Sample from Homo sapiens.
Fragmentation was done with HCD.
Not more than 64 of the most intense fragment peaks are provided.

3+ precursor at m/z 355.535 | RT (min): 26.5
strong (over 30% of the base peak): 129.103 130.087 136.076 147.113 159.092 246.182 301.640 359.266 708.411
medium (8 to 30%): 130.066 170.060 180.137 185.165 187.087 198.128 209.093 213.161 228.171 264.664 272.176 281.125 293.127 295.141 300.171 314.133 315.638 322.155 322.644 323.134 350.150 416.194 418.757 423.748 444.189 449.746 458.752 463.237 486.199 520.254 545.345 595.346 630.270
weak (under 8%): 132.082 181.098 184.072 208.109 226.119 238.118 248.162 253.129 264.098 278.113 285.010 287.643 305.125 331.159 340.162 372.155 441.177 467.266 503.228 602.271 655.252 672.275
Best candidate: NNKYWLVK [99%]
Modified residues: none
Monoisotopic mass: 1063.5815 Da
Intensity explained: 64%
Species: Homo sapiens
Precursor neutral mass: 1063.583 Da
Stretches of unproven order: none
Explained peaks: 147.113 (y1), 246.182 (y2), 359.266 (y3), 180.137 (y3 2+), 545.345 (y4), 708.411 (y5), 418.757 (y6 2+), 520.254 (b4), 129.103 (y1-H2O), 130.087 (y1-NH3), 228.171 (y2-H2O), 264.664 (y4-NH3 2+), 467.266 (y7-NH3 2+), 340.162 (b3-NH3), 503.228 (b4-NH3), 185.165 (int(LV-CO)), 213.161 (int(LV)), 272.176 (int(WL-CO)), 300.171 (int(WL)), 322.155 (int(YW-CO)), 350.150 (int(YW)), 463.237 (int(YWL)), 136.076 (Imm-Y), 159.092 (Imm-W)